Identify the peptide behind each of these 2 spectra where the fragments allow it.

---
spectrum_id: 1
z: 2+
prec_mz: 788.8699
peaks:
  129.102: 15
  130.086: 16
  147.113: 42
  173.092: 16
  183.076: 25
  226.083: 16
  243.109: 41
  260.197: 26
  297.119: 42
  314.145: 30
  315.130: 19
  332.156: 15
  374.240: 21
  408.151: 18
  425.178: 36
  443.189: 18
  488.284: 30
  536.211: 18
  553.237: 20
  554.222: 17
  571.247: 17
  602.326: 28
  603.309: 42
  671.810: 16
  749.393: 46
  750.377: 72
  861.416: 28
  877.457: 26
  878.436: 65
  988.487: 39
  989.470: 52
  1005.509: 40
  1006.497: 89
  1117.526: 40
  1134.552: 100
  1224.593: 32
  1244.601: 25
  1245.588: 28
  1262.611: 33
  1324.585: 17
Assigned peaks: 129.102 y1-H2O+, 130.086 y1-NH3+, 147.113 y1+, 173.092 a2+, 183.076 b2-H2O+, 243.109 internal NQ, 260.197 y2+, 297.119 b3-H2O+, 314.145 internal ANQ, 315.130 b3+, 374.240 y3+, 425.178 b4-H2O+, 443.189 b4+, 488.284 y4+, 553.237 b5-H2O+, 554.222 b5-NH3+, 571.247 b5+, 603.309 y5+, 750.377 y6+, 861.416 y7-NH3+, 878.436 y7+, 989.470 y8-NH3+, 1006.497 y8+, 1117.526 y9-NH3+, 1134.552 y9+, 1245.588 y10-NH3+, 1262.611 y10+
ID: EANQQQQFN(deam)NNIK
Match probability: 75%
Alternatives: EANQQQQ(deam)FNNNIK - 10%; EANQQQQFNN(deam)NIK - 5%

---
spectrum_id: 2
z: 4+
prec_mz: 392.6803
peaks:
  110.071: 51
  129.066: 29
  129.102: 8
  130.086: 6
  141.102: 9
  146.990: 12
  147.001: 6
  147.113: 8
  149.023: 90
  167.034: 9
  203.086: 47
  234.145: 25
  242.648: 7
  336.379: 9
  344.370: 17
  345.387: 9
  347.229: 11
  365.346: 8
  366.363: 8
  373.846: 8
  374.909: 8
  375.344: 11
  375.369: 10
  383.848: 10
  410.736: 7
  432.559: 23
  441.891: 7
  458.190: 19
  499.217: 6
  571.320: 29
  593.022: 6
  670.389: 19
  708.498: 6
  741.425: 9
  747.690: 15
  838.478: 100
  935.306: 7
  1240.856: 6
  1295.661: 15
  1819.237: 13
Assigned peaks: 110.071 immonium H, 129.102 y1-H2O+, 130.086 y1-NH3+, 147.113 y1+, 234.145 y2+, 242.648 y4++, 347.229 y3+, 410.736 y8-H2O++, 571.320 y5+, 670.389 y6+, 741.425 y7+, 838.478 y8+, 1295.661 y12-H3PO4+
ID: SSS(ph)NHHPAVSHLSK
Match probability: 35%
Alternatives: SS(ph)SNHHPAVSHLSK - 35%; S(ph)SSNHHPAVSHLSK - 30%

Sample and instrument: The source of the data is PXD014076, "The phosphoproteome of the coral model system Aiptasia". The sample derives from Exaiptasia diaphana. The digest was prepared with trypsin. The peak lists were processed by MaxQuant, which moves fragments of known charge to their 1+ m/z.